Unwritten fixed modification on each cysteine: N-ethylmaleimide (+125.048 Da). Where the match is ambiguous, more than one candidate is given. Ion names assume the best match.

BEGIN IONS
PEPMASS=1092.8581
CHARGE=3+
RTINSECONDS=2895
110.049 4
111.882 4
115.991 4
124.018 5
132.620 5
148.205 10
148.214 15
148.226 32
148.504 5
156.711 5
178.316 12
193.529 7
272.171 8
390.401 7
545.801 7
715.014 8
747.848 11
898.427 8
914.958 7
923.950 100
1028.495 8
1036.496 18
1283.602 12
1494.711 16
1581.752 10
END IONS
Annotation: y2 = 272.17, y13 = 1283.60, y15 = 1494.71, y15++ = 747.85, y16 = 1581.75, y19++ = 923.95, y21++ = 1036.50, y19-H2O++ = 914.96
Best candidate: SASSTVTPTSANTPQPPASPNPSTSDSSGPPVPR
Est. probability: 60%
Close rivals: none of these - 40%
Neutral mass: 3275.552 Da

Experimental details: The study's record names Yarrowia lipolytica and Rhodotorula toruloides. The sample: strain: IFO0880; material: cells; method: label-free data-dependent acquisition, Orbitrap Fusion Lumos. Proteolytic enzyme: trypsin. Fragmentation technique: HCD.